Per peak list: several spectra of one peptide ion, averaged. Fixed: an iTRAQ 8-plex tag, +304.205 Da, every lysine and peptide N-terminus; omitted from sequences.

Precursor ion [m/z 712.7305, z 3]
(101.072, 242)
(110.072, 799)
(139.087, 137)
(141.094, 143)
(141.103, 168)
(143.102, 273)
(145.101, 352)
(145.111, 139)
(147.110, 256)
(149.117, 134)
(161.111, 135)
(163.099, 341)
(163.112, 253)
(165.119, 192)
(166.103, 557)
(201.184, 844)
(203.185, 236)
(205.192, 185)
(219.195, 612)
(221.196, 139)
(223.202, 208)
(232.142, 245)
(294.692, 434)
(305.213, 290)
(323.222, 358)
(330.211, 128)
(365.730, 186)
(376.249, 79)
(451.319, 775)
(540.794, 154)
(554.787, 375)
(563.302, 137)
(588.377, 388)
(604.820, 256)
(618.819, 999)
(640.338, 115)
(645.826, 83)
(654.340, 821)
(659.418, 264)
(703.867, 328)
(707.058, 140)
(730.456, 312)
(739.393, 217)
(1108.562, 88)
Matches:
- ERGEGFQQAVAAHK | 99%
Molecular formula: C79[13C]14H150N28[15N]2O27 | Matched intensity: 51% | Source protein: Ribose import binding protein RbsB (rbsB, P02925) | Location: 165-178 | Species: Escherichia coli
Peak labels: 451.319 y1, 588.377 y2, 294.692 y2(2+), 659.418 y3, 330.211 y3(2+), 730.456 y4, 365.730 y4(2+), 1108.562 b7, 554.787 b7(2+), 618.819 b8(2+), 654.340 b9(2+), 703.867 b10(2+), 739.393 b11(2+), 645.826 b9-NH3(2+), 707.058 precursor-NH3(3+), 101.072 Imm-Q, 110.072 Imm-H, 305.213 intact tag

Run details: Sampled organism(s): Escherichia coli. Frag. method: HCD.